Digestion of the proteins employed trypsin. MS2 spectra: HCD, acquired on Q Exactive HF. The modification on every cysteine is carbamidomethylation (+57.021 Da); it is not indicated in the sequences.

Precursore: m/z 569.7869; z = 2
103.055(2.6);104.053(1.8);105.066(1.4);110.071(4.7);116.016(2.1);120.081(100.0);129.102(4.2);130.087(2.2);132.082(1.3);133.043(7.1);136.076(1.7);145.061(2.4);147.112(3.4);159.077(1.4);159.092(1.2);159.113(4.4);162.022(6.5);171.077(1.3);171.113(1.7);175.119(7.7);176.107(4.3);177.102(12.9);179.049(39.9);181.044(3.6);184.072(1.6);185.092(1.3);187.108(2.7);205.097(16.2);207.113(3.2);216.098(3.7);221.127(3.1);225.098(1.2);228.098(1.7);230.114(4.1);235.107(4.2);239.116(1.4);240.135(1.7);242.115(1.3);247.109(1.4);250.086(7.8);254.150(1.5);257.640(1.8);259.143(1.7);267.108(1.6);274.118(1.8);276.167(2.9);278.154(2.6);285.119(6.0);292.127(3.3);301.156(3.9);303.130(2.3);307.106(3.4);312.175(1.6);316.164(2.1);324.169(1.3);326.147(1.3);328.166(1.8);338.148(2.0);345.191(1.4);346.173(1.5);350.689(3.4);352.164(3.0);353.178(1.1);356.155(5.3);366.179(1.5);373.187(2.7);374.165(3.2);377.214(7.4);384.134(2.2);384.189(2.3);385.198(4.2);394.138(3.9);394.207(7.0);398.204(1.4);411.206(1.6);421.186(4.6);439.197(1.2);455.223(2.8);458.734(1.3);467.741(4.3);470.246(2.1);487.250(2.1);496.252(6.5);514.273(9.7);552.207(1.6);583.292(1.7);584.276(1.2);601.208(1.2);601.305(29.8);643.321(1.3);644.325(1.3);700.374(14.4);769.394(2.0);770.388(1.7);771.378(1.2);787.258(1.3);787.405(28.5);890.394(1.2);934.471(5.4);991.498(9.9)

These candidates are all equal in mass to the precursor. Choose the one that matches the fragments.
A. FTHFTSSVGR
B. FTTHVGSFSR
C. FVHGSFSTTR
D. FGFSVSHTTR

Answer: D, FGFSVSHTTR.

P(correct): 0.99
Labelled peaks: {"imm(F)": 120.081, "y_5": 601.305, "y_7": 787.405, "b_2": 205.097, "y_6": 700.374, "a_2": 177.102, "y_9": 991.498, "y_4": 514.273, "y_1": 175.119, "y_3": 377.214, "y_7^2+": 394.207, "y_9^2+": 496.252, "y_8": 934.471, "imm(H)": 110.071, "b_4-18": 421.186, "int(SV-28)": 159.113, "y_8^2+": 467.741, "y_7-18^2+": 385.198, "int(FS)": 235.107, "y_5^2+": 301.156, "y_6^2+": 350.689, "int(GFS)": 292.127, "int(FS-28)": 207.113, "b_3": 352.164, "y_2": 276.167, "int(SV)": 187.108, "y_9-18^2+": 487.250, "y_7-18": 769.394, "int(GFS-18)": 274.118, "y_5-18": 583.292, "y_2-17": 259.143, "a_4": 411.206, "int(HT)": 239.116, "y_8-18^2+": 458.734, "a_3": 324.169, "int(SHT)": 326.147, "b_4": 439.197, "int(SH)": 225.098, "y_5-17": 584.276}